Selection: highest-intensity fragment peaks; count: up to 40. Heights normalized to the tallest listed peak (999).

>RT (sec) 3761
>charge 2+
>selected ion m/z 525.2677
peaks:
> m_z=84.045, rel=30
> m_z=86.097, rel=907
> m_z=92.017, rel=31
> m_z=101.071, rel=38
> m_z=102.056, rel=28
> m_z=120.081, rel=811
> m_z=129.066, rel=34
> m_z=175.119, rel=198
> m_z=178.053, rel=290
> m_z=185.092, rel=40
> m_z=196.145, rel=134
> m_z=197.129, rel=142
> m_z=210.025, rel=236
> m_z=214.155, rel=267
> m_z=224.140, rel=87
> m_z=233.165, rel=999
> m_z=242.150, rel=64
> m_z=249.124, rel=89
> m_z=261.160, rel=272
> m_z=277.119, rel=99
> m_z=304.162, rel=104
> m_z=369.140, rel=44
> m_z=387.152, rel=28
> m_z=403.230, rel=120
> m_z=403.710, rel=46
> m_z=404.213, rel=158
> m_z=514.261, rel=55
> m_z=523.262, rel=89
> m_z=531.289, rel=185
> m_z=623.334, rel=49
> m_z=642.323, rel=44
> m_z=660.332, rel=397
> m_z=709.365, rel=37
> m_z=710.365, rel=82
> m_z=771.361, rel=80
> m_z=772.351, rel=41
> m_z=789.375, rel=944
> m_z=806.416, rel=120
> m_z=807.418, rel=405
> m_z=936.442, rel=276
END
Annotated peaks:
m/z 175.119: y1 +R
m/z 304.162: y2 +E
m/z 403.230: y3 +V
m/z 531.289: y4 +Q
m/z 660.332: y5 +E
m/z 789.375: y6 +E
m/z 936.442: y7 +F
m/z 261.160: b2 +LF
m/z 514.261: y4-NH3
m/z 642.323: y5-H2O
m/z 771.361: y6-H2O
m/z 772.351: y6-NH3
m/z 233.165: a2
m/z 249.124: int. FE-CO
m/z 277.119: int. FE
m/z 369.140: int. EEQ-H2O
m/z 387.152: int. EEQ
m/z 84.045: imm. E-H2O
m/z 86.097: imm. L/I
m/z 101.071: imm. Q
m/z 102.056: imm. E
m/z 120.081: imm. F
Proposed sequence: LFEEQVER
Assignment confidence: firm
PTMs: none
Calculated mass: 1048.5189 Da
Share of listed intensity explained: 71%
Bonds covered: 7 of 7
Precursor neutral mass: 1048.521 Da

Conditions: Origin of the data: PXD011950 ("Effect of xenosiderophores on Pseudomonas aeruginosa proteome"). Sample origin: Pseudomonas aeruginosa PAO1. Conditions of this sample: strain: PAO1; material: cell lysate; medium: iron-starvation medium. Proteins were cut into peptides with trypsin. Instrument = Q Exactive.